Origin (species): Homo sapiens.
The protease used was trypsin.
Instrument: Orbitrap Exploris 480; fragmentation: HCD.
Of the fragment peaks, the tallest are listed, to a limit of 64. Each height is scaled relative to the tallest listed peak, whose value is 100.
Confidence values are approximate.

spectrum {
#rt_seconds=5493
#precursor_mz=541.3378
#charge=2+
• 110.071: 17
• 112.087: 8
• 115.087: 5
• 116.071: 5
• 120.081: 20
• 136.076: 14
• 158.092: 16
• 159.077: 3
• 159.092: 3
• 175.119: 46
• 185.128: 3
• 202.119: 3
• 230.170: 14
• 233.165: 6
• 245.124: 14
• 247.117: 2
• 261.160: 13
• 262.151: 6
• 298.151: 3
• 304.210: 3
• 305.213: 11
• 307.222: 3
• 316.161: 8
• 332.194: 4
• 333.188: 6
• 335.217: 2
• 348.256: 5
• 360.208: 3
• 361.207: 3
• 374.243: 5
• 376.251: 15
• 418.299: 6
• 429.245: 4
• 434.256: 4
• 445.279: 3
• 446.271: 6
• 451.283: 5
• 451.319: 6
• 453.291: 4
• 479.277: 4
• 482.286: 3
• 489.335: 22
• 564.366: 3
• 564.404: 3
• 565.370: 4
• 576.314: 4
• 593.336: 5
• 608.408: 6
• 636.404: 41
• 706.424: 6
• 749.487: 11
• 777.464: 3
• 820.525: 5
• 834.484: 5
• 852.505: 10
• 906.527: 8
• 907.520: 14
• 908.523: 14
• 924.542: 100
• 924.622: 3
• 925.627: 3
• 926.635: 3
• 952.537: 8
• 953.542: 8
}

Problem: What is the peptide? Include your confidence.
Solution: (tmtpro)-ALFLASR
Estimated confidence: 99%

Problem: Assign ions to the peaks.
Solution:
* 112.087 = immonium R-NH3
* 120.081 = immonium F
* 158.092 = y1-NH3
* 159.077 = internal AS
* 175.119 = y1
* 185.128 = internal LA
* 233.165 = internal LF-CO
* 245.124 = y2-NH3
* 261.160 = internal LF
* 262.151 = y2
* 305.213 = cleaved tag
* 316.161 = y3-NH3
* 332.194 = internal FLA
* 333.188 = y3
* 348.256 = a1
* 374.243 = internal LFL
* 376.251 = b1
* 429.245 = y4-NH3
* 445.279 = internal LFLA
* 446.271 = y4
* 489.335 = b2
* 576.314 = y5-NH3
* 593.336 = y5
* 608.408 = a3
* 636.404 = b3
* 706.424 = y6
* 749.487 = b4
* 820.525 = b5

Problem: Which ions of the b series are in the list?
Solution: b1, b2, b3, b4 and b5.

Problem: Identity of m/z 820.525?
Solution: Ion: b5. m/z: 820.525. Corresponds to the first 5 residues (ALFLA), charge 1+.

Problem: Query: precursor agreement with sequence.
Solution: Taking 541.3381 as the calculated m/z, the error equals -0.5 ppm.

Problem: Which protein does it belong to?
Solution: Integrin alpha-5 (ITGA5, P08648), residues 560 to 566.